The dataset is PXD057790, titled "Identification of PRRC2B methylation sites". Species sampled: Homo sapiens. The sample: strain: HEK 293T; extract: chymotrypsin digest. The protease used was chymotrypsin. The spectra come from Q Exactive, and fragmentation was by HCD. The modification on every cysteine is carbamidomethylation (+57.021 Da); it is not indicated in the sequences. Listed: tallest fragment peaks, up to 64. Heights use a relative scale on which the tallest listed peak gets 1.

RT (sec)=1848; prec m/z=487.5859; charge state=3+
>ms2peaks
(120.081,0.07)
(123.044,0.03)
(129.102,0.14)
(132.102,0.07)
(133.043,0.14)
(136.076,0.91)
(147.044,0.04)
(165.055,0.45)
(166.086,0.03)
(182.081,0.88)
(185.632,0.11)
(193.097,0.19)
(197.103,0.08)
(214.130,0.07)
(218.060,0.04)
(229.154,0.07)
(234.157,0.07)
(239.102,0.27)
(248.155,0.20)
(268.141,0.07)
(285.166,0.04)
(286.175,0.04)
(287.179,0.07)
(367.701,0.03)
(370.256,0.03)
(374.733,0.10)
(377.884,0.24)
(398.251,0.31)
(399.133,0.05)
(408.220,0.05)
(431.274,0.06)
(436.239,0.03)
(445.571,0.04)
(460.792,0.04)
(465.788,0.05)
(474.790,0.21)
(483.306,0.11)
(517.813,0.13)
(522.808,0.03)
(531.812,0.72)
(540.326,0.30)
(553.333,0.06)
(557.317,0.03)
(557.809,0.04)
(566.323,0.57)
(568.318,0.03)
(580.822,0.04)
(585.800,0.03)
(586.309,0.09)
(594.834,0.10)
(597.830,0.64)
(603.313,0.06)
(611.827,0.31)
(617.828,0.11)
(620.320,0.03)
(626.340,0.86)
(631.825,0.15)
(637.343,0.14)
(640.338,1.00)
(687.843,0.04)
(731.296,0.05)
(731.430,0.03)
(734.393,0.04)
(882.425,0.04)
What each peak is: y1 +Y = 182.08, y2 +G = 239.10, y3 +C = 399.13, b2 +GR = 214.13, b3 +A = 285.17, b4 +L = 398.25, b5++ +P = 248.16, b7++ +PR = 374.73, b8++ +L = 431.27, b9++ +S = 474.79, b10++ +N = 531.81, b11++ +C = 611.83, b12++ +G = 640.34, b2-NH3 = 197.10, b3-NH3 = 268.14, b7-NH3 = 731.43, b9-H2O++ = 465.79, b10-H2O++ = 522.81, b11-NH3++ = 603.31, b12-NH3++ = 631.83, a4 = 370.26, int CG = 218.06, int PRLSN = 568.32, imm(C(cam)) = 133.04, imm(Y) = 136.08
Putative peptide: GRALPPRLSNCGY
Certainty: confident, 99%
Could also be: -
Molecular formula: C62H101N21O18S | Mass error: +0.3 ppm | Bonds covered: 10 of 12 | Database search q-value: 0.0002 | Protein: Protein PRRC2B (PRRC2B, Q5JSZ5) | Residues: 1202-1214 | Organism: Homo sapiens